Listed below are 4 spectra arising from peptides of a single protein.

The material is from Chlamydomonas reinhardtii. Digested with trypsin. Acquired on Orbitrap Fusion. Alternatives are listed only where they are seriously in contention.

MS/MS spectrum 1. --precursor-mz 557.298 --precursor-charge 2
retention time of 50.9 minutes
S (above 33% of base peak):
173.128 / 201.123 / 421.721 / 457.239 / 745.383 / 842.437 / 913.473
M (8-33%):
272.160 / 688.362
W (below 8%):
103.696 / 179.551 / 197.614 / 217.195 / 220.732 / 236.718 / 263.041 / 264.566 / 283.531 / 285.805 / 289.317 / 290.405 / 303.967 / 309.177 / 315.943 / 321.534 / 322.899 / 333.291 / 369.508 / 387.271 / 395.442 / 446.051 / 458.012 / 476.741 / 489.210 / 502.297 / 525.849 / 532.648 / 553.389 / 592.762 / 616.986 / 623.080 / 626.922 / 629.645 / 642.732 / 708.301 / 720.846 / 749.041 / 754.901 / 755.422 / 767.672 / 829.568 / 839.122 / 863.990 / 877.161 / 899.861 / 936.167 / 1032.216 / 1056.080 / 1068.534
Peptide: TVAPGGEDVLR, 99%
What each peak is:
173.128 a2
201.123 b2
272.160 b3
387.271 y3
421.721 y8++
457.239 y9++
502.297 y4
688.362 y6
745.383 y7
842.437 y8
913.473 y9

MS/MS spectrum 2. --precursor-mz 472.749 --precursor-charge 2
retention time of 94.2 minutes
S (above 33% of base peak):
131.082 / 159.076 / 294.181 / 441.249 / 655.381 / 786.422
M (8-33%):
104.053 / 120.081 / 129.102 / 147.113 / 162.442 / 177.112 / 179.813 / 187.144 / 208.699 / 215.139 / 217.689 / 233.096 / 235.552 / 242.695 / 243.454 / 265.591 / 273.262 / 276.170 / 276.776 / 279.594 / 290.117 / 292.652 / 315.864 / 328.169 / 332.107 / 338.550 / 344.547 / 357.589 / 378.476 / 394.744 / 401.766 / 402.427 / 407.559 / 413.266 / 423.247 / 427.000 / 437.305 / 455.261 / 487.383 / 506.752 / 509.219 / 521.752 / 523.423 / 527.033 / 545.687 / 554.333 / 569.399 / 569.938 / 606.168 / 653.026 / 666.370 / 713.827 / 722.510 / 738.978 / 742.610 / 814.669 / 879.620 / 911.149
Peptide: SAMTIFFK, 99%
What each peak is:
104.053 imm M
120.081 imm F
129.102 y1-H2O
131.082 a2
147.113 y1
159.076 b2
187.144 int(TI-CO)
215.139 int(TI)
233.096 int(MT)
276.170 y2-H2O
290.117 b3
294.181 y2
441.249 y3
554.333 y4
655.381 y5
786.422 y6

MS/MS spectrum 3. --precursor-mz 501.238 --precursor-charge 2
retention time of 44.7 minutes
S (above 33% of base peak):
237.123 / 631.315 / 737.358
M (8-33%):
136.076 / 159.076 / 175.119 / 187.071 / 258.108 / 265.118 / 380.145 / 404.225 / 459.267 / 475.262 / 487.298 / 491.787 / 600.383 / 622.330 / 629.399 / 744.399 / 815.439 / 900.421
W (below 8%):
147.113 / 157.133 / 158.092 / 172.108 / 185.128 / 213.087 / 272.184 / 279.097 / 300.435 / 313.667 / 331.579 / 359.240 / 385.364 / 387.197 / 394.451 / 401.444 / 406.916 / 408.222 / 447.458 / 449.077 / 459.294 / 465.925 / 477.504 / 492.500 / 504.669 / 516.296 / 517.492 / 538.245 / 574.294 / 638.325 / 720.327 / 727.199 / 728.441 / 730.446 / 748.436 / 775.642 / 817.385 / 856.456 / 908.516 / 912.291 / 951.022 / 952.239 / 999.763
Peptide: TYDFATQR, 99%
What each peak is:
136.076 imm Y
158.092 y1-NH3
175.119 y1
237.123 a2
265.118 b2
279.097 int(YD)
380.145 b3
387.197 y3-NH3
404.225 y3
475.262 y4
622.330 y5
720.327 y6-NH3
737.358 y6
900.421 y7

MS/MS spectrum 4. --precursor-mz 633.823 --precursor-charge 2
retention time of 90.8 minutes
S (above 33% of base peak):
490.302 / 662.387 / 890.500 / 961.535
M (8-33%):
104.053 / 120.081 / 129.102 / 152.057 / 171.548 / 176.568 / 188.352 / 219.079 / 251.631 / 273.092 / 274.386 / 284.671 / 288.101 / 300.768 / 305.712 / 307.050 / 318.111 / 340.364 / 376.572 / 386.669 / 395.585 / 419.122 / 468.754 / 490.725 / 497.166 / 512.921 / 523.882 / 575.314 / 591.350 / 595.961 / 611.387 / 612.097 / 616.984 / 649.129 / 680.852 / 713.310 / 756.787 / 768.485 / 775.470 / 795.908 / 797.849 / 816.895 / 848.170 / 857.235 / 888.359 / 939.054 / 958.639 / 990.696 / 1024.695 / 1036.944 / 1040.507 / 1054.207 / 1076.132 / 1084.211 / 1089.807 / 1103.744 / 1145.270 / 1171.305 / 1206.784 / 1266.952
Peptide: SSMADLATPFVK, 99%
What each peak is:
104.053 imm M
120.081 imm F
129.102 y1-H2O
288.101 b3-H2O
318.111 int(MAD)
490.302 y4
591.350 y5
662.387 y6
775.470 y7
890.500 y8
961.535 y9

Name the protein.
Coatomer subunit alpha (CHLRE_13g565850v5, A0A2K3CZA0).

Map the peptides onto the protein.
TVAPGGEDVLR (171-181), TYDFATQR (343-350), SSMADLATPFVK (484-495), SAMTIFFK (1127-1134).

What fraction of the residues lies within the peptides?
They account for 39 of the protein's 1245 residues (3%).